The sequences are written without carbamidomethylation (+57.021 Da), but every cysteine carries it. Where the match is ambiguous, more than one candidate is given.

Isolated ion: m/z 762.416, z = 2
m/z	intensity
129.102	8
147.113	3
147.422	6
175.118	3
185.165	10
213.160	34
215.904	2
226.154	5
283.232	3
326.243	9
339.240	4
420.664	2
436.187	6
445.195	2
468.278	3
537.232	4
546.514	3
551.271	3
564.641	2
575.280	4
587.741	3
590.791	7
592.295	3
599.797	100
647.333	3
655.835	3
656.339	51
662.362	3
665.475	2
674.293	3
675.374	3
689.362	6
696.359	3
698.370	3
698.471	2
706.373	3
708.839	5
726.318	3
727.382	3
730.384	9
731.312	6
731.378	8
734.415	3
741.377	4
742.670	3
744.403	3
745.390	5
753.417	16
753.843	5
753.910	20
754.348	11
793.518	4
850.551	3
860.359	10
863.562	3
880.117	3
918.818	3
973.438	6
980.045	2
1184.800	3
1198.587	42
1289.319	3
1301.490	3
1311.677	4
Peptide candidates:
#1 LVLPKLEGHTCEK 0.99
Calculated mass: 1522.8177 Da
Explained intensity: 69%
Measured neutral mass: 1522.817 Da
Order not shown by the fragments: L1-V2, C11-E12
Identified fragments:
147.113,y1
436.187,y3
537.232,y4
674.293,y5
731.312,y6
860.359,y7
973.438,y8
551.271,y9++
1198.587,y10
599.797,y10++
1311.677,y11
656.339,y11++
213.160,b2
326.243,b3
793.518,b7
689.362,b12++
129.102,y1-H2O
590.791,y10-H2O++
647.333,y11-H2O++
185.165,a2
753.417,precursor-H2O++
226.154,int(PK)
339.240,int(LPK)
468.278,int(PKLE)
662.362,int(PKLEGH)

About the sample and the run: Sample details: run type: standard. Fragmented using HCD. Material: synthetic peptides.